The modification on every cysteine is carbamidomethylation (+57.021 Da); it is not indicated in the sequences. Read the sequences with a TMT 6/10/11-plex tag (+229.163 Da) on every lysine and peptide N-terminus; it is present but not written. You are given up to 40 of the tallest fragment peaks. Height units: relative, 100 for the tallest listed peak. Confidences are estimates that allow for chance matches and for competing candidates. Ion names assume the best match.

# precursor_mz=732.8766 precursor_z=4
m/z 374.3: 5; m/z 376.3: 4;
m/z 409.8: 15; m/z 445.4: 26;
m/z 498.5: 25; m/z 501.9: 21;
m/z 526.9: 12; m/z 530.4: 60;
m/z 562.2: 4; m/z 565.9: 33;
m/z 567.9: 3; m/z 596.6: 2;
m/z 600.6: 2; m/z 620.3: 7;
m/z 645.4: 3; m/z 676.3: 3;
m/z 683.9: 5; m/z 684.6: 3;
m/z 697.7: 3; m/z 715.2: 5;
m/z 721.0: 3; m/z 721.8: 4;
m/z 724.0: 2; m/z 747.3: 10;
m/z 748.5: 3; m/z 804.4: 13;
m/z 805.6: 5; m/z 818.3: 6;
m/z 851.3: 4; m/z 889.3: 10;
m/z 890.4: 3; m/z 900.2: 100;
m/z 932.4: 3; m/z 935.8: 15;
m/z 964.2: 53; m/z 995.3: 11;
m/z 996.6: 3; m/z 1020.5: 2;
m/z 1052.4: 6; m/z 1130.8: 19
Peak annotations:
409.8	b6++
445.4	b7++
498.5	y9++
501.9	b8++
526.9	y10++
530.4	b9++
562.2	y11++
565.9	b10++
620.3	y6
676.3	b4
697.7	y14++
747.3	b5
748.5	b5 M+1
818.3	b6
889.3	b7
890.4	b7 M+1
900.2	y18++
935.8	y19++
964.2	y20++
995.3	y9
1020.5	y21++
1052.4	y10
ID: T[Phospho]PPAAAALGAPPPLVTAAGPPT[Phospho]PPGPPR (confidence 99%)
Modified residues: phosphorylation on T1 and phosphorylation on T22
Calculated mass: 2927.4914 Da
Bonds covered: 12 of 27
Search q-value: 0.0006
Protein match: Fibrosin-1-like protein (FBRSL1, Q9HCM7)

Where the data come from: The sample is from Homo sapiens. Recorded for this sample: strain: HEK293T; material: cells; extract: phosphopeptide enrichment (Fe-NTA); fraction: 6. The sample was digested using trypsin. Acquisition: CID on Orbitrap Fusion Lumos. Low-resolution MS/MS; allow 0.5 m/z on fragment masses.